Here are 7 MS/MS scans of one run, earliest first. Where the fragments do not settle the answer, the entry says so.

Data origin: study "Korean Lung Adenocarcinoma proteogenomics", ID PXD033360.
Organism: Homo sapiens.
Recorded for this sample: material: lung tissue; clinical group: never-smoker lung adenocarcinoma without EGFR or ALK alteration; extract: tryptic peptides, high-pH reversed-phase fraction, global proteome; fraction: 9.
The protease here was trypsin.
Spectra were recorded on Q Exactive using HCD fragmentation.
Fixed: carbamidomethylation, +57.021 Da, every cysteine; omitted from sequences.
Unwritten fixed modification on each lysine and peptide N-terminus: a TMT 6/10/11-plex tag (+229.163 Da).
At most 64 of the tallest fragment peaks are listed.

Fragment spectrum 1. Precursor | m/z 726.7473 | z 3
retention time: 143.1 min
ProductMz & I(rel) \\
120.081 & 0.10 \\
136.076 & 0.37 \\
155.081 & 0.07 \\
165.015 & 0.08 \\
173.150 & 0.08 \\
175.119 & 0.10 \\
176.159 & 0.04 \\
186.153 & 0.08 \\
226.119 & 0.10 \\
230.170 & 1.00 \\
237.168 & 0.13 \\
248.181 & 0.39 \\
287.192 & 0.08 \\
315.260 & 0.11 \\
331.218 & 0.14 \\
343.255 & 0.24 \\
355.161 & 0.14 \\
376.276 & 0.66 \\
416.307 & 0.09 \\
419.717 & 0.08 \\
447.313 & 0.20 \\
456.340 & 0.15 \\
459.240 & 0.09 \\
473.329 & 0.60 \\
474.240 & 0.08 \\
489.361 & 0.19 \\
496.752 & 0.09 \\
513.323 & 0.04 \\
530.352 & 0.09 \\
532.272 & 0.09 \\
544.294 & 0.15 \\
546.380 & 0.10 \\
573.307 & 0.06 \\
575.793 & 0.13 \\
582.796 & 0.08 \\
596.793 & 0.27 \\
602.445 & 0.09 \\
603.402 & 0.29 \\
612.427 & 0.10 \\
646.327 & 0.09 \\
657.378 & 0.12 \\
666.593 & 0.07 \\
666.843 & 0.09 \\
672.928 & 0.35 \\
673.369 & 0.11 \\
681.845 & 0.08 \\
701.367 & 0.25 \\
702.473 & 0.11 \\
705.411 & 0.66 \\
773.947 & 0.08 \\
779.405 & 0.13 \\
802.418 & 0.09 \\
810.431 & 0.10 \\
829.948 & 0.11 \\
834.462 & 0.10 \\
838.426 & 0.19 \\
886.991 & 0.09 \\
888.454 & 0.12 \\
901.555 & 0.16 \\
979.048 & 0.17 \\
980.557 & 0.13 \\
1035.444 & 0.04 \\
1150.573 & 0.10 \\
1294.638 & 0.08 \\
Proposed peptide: EDVAGHPGAEVALVGGLK with an M+1 precursor, 0.99
Fragment matches:
m/z 230.170: cleaved tag
m/z 376.276: y1
m/z 603.402: y4
m/z 596.793: b10(2+)
m/z 701.367: b5
m/z 489.361: y2
m/z 838.426: b6
m/z 331.218: a1
m/z 355.161: internal PGAE
m/z 702.473: y5
m/z 673.369: a5
m/z 226.119: internal PGA
m/z 546.380: y3
m/z 810.431: a6
m/z 496.752: b8(2+)
m/z 459.240: b7-H2O(2+)
m/z 646.327: b11(2+)
m/z 532.272: b9(2+)
m/z 681.845: b12(2+)
m/z 474.240: b2
m/z 419.717: b6(2+)
m/z 573.307: b3

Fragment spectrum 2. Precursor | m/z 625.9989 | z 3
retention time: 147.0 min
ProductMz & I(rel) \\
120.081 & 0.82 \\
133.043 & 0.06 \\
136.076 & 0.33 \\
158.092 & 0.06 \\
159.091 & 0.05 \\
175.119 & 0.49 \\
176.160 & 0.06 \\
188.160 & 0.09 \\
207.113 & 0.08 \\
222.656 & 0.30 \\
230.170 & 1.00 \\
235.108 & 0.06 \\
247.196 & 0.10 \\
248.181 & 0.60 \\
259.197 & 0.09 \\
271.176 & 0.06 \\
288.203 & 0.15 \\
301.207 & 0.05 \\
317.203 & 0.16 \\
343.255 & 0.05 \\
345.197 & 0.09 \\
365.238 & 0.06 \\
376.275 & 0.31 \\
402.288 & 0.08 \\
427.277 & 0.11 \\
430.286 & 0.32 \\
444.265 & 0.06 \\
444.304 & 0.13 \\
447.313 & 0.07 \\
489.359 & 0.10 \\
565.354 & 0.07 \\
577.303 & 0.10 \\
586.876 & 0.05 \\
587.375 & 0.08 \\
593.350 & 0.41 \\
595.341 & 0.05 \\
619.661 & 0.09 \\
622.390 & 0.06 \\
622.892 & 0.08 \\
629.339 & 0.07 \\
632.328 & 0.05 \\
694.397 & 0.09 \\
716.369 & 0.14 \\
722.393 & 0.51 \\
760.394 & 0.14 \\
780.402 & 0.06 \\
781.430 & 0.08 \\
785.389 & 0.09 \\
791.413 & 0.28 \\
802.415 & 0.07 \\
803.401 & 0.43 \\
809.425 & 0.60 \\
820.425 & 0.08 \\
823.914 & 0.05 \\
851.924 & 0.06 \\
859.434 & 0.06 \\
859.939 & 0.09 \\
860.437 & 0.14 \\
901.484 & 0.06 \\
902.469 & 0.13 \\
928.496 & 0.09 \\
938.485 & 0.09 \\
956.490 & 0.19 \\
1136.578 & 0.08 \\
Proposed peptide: SLYESFVSSSDRLR with an M+1 precursor, 0.99
Fragment matches:
m/z 230.170: cleaved tag
m/z 120.081: imm. F
m/z 809.425: b5
m/z 722.393: b4
m/z 175.119: y1
m/z 803.401: y7-NH3
m/z 593.350: b3
m/z 136.076: imm. Y
m/z 430.286: b2
m/z 222.656: y3(2+)
m/z 791.413: b5-H2O
m/z 956.490: b6
m/z 317.203: b1
m/z 288.203: y2
m/z 716.369: y6-NH3
m/z 444.304: y3
m/z 902.469: y8-NH3
m/z 427.277: y3-NH3
m/z 577.303: y10(2+)
m/z 928.496: a6
m/z 785.389: b12-H2O(2+)
m/z 938.485: b6-H2O
m/z 619.661: prec-H2O(3+)
m/z 694.397: a4
m/z 781.430: a5
m/z 402.288: a2
m/z 207.113: internal SF-CO
m/z 820.425: y7
m/z 1136.578: y10-NH3
m/z 629.339: y5-NH3
m/z 802.415: y7-H2O
m/z 565.354: a3
m/z 158.092: y1-NH3
m/z 235.108: internal SF
m/z 901.484: y8-H2O
m/z 271.176: y2-NH3

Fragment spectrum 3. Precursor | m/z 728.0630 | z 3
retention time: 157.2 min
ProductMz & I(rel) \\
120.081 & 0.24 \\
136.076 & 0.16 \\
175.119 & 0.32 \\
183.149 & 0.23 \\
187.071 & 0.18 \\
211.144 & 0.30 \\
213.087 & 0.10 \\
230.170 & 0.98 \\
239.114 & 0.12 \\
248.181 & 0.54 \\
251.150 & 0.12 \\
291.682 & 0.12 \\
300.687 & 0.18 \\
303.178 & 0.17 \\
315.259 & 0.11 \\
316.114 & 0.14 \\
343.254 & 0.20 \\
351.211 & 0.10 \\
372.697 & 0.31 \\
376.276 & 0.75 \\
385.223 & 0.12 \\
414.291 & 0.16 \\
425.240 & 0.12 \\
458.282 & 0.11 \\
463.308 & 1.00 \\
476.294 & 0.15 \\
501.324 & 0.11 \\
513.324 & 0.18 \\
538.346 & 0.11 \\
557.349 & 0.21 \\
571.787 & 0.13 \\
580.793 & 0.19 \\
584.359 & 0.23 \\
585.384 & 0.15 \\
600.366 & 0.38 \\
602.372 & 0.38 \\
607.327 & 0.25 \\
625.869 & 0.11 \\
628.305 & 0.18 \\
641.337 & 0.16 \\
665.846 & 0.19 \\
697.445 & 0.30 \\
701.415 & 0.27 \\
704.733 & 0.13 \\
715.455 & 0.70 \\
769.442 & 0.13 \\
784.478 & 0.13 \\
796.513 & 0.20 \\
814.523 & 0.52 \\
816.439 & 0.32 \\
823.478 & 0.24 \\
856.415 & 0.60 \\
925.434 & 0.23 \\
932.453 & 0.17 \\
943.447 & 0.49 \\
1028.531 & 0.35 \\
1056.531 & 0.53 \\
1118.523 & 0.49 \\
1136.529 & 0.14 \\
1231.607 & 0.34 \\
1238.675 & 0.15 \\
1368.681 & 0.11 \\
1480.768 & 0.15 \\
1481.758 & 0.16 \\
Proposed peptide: LASTLVHLGEYQAAVD[-18.0106]GAR, 0.85
Fragment matches:
m/z 230.170: cleaved tag
m/z 715.455: b5
m/z 814.523: b6
m/z 1118.523: y11
m/z 602.372: b4
m/z 1231.607: y12
m/z 175.119: y1
m/z 697.445: b5-H2O
m/z 584.359: b4-H2O
m/z 343.254: b1
m/z 796.513: b6-H2O
m/z 932.453: y9
m/z 303.178: y3
m/z 136.076: imm. Y
m/z 641.337: y7
m/z 414.291: b2
m/z 476.294: b7(2+)
m/z 501.324: b3
m/z 625.869: b10(2+)
m/z 315.259: a1

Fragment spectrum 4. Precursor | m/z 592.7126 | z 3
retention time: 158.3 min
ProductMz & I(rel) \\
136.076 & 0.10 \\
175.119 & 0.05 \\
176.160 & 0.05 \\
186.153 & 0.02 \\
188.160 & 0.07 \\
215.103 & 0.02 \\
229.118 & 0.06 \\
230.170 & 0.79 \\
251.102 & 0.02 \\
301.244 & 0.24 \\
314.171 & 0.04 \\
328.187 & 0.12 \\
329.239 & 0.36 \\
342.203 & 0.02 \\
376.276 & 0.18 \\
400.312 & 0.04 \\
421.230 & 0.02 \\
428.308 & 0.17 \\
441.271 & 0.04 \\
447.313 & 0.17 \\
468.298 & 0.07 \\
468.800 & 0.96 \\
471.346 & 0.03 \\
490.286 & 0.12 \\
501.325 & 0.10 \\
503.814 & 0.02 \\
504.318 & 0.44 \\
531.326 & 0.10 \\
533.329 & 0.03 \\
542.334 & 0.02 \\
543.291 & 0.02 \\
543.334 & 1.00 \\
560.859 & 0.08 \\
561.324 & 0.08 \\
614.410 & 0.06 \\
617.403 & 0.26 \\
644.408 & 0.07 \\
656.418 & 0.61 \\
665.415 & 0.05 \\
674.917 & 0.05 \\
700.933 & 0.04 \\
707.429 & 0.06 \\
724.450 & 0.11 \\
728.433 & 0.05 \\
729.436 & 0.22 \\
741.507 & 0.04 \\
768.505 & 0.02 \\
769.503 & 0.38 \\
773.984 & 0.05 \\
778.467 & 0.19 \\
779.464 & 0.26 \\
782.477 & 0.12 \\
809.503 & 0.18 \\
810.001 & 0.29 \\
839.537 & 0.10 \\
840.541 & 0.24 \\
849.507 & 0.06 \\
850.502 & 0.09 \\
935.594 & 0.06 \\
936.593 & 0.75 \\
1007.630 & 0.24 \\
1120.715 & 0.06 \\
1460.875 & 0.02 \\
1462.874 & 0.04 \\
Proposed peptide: unidentified

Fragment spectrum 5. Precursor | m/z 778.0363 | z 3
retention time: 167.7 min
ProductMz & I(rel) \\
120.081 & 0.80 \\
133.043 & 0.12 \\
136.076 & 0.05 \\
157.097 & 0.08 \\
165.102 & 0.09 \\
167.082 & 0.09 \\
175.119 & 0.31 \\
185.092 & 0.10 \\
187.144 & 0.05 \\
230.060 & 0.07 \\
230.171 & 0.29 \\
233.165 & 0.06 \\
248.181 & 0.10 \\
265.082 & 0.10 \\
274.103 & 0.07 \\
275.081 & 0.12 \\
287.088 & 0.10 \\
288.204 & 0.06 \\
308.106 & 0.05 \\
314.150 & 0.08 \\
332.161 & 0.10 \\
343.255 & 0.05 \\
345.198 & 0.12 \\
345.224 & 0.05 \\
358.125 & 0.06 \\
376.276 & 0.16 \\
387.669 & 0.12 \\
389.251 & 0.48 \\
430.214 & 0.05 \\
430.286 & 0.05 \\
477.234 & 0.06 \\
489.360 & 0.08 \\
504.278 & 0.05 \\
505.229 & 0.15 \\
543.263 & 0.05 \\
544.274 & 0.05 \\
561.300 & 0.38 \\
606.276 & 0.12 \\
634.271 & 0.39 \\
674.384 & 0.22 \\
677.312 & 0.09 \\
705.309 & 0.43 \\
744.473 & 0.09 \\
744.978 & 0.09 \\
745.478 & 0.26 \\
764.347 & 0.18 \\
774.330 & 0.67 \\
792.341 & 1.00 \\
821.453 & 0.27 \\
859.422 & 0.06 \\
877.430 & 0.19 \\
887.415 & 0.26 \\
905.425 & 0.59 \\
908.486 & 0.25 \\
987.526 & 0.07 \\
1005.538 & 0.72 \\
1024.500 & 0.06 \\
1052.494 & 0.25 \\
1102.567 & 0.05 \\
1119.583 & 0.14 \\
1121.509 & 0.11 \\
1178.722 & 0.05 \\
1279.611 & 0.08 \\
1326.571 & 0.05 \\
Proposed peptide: DCEASLFCNPSFIGDTLR with an M+1 precursor, 0.99
Fragment matches:
m/z 792.341: b5
m/z 120.081: imm. F
m/z 1005.538: y9
m/z 774.330: b5-H2O
m/z 905.425: b6
m/z 389.251: y3
m/z 705.309: b4
m/z 634.271: b3
m/z 561.300: y5
m/z 175.119: y1
m/z 230.171: cleaved tag
m/z 821.453: y7
m/z 887.415: b6-H2O
m/z 1052.494: b7
m/z 908.486: y8
m/z 674.384: y6
m/z 877.430: a6
m/z 764.347: a5
m/z 505.229: b2
m/z 1119.583: y10
m/z 606.276: a3
m/z 345.198: b1
m/z 275.081: internal CN
m/z 133.043: imm. C(cam)
m/z 185.092: internal PS
m/z 332.161: internal PSF
m/z 677.312: a4
m/z 167.082: internal PS-H2O
m/z 314.150: internal PSF-H2O
m/z 157.097: internal PS-CO
m/z 1279.611: y11
m/z 274.103: internal GDT
m/z 987.526: y9-H2O
m/z 288.204: y2
m/z 1024.500: a7
m/z 477.234: a2
m/z 1326.571: b9
m/z 544.274: y5-NH3
m/z 308.106: internal FC
m/z 504.278: y4

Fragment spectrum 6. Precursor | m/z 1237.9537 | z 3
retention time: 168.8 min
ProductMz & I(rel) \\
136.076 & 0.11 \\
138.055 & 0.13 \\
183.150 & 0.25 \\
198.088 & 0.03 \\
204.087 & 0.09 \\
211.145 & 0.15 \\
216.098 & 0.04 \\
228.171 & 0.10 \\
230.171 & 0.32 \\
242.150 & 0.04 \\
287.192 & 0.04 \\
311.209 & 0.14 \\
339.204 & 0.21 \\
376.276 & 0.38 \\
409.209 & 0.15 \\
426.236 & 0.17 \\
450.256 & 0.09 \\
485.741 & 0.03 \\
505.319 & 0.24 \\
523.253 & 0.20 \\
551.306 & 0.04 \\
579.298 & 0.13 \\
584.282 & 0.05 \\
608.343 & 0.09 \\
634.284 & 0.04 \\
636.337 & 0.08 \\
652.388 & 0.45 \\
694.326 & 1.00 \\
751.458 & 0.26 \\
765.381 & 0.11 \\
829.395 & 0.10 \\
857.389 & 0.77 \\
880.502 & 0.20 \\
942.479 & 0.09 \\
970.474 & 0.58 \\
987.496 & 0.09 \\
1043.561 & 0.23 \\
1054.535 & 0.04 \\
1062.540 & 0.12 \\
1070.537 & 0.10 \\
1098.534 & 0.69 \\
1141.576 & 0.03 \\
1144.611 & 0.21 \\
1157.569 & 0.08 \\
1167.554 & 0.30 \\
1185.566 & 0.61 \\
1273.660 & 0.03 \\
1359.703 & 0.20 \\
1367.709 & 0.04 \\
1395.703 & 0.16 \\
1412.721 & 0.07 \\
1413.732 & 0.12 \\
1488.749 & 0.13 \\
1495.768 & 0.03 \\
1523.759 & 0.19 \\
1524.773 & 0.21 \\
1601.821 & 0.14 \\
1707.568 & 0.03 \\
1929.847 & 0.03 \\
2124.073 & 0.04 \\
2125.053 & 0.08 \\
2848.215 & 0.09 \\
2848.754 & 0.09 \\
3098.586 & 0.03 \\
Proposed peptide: GYEDYLQSPLQPLM[+15.9949]DNLESQTYEVFEK with an M+1 precursor, 0.75; else GYEDYLQSPLQP[+15.9949]LMDNLESQTYEVFEK with an M+1 precursor, 0.10
Fragment matches, taking the likeliest candidate:
m/z 694.326: b4
m/z 857.389: b5
m/z 1098.534: b7
m/z 1185.566: b8
m/z 970.474: b6
m/z 652.388: y3
m/z 376.276: y1
m/z 230.171: cleaved tag
m/z 1167.554: b8-H2O
m/z 751.458: y4
m/z 183.150: internal PL-CO
m/z 505.319: y2
m/z 1043.561: y6
m/z 1524.773: b11 M+1
m/z 339.204: internal PLQ
m/z 1144.611: y7
m/z 1359.703: y9
m/z 880.502: y5
m/z 1523.759: b11
m/z 426.236: internal LQSP
m/z 1395.703: b10
m/z 211.145: internal PL
m/z 1601.821: y11
m/z 1488.749: y10
m/z 579.298: b3
m/z 136.076: imm. Y
m/z 1070.537: a7
m/z 829.395: a5
m/z 942.479: a6
m/z 450.256: b2
m/z 1157.569: a8
m/z 242.150: internal LQ
m/z 2124.073: y16-CH4SO
m/z 287.192: b1
m/z 551.306: a3
m/z 216.098: internal QS
m/z 1367.709: a10
m/z 1495.768: a11
m/z 198.088: internal QS-H2O

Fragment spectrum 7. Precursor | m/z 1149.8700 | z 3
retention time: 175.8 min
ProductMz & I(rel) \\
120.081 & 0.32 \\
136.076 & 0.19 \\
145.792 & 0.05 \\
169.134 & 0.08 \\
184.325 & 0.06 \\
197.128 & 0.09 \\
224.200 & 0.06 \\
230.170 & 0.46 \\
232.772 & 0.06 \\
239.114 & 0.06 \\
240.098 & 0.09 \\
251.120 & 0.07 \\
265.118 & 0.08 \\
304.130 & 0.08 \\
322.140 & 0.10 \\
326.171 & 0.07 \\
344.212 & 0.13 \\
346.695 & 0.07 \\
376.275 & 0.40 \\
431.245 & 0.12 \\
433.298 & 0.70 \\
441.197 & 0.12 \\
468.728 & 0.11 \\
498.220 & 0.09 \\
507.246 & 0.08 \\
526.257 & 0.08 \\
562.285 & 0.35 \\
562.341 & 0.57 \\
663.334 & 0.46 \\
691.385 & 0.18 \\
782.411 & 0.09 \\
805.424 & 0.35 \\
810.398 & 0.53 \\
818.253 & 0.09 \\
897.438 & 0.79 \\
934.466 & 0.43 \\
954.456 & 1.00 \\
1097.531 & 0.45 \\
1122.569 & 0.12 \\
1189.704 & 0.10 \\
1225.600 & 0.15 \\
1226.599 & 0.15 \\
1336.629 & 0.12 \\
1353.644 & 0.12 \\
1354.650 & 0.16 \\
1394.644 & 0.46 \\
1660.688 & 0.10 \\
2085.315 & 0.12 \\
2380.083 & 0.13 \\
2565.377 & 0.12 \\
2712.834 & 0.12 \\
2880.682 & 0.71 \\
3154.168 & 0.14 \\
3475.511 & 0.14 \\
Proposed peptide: NSMTFSGPVEDMFGYTVQQYENEEGK with an M+2 precursor, 0.98
Fragment matches:
m/z 954.456: b7
m/z 897.438: b6
m/z 433.298: y2
m/z 562.341: y3
m/z 810.398: b5
m/z 1394.644: b11
m/z 230.170: cleaved tag
m/z 663.334: b4
m/z 1097.531: y7
m/z 934.466: y6
m/z 376.275: y1
m/z 562.285: b3
m/z 805.424: y5
m/z 120.081: imm. F
m/z 136.076: imm. Y
m/z 691.385: y4
m/z 1354.650: y9 M+1
m/z 1226.599: y8 M+1
m/z 1225.600: y8
m/z 344.212: b1
m/z 431.245: b2
m/z 1336.629: y9-NH3
m/z 441.197: internal PVED
m/z 1353.644: y9
m/z 322.140: internal GYT
m/z 782.411: a5
m/z 197.128: internal PV
m/z 304.130: internal GYT-H2O
m/z 169.134: internal PV-CO
m/z 265.118: internal YT
m/z 326.171: internal PVE